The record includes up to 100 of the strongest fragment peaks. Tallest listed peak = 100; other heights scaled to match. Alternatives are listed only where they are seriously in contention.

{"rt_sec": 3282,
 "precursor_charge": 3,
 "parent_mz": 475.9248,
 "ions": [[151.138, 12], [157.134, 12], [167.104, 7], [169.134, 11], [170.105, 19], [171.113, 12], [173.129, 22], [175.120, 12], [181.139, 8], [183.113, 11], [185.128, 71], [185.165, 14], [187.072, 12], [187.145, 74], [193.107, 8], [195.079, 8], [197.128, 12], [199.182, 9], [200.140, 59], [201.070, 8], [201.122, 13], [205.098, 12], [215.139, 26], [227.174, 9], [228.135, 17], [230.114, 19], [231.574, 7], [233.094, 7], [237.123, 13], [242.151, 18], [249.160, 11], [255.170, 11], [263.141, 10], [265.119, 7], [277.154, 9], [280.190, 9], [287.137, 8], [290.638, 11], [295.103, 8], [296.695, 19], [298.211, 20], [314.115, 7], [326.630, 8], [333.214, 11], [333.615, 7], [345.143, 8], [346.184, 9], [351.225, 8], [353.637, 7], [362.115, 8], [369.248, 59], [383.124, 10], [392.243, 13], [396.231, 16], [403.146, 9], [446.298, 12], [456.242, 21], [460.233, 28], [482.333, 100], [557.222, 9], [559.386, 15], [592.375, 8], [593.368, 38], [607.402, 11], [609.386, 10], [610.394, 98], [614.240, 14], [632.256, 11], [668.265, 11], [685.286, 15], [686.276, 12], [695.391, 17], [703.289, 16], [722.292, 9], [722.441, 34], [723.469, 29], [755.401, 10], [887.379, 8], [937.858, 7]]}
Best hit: TQDGETALQLAIR(+10.01)
Est. probability: 99%
Could also be: nothing close
Elemental formula: C53[13C]6H102N14[15N]4O22
Precursor mass error: +1.9 ppm
Explained intensity: 37%
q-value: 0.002
From protein: Rabankyrin-5 (ANKFY1, Q9P2R3)
Residues: 652-664
Protein's organism: Homo sapiens
Neutral mass: 1424.753 Da
Peak assignments:
185.128  y1+
298.211  y2+
369.248  y3+
482.333  y4+
610.394  y5+
723.469  y6+
230.114  b2+
345.143  b3+
632.256  b6+
703.289  b7+
593.368  y5-NH3+
614.240  b6-H2O+
685.286  b7-H2O+
686.276  b7-NH3+
403.146  DGET internal

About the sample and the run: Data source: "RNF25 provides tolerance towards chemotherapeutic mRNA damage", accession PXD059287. The sample originates from Homo sapiens. Conditions of this sample: strain: HAP1; material: cells; dose: 5 µM; time: 4 hours; extract: diGly (ubiquitin remnant) peptide enrichment. The proteins underwent trypsin digestion. Data were collected with HCD fragmentation on Q Exactive Plus.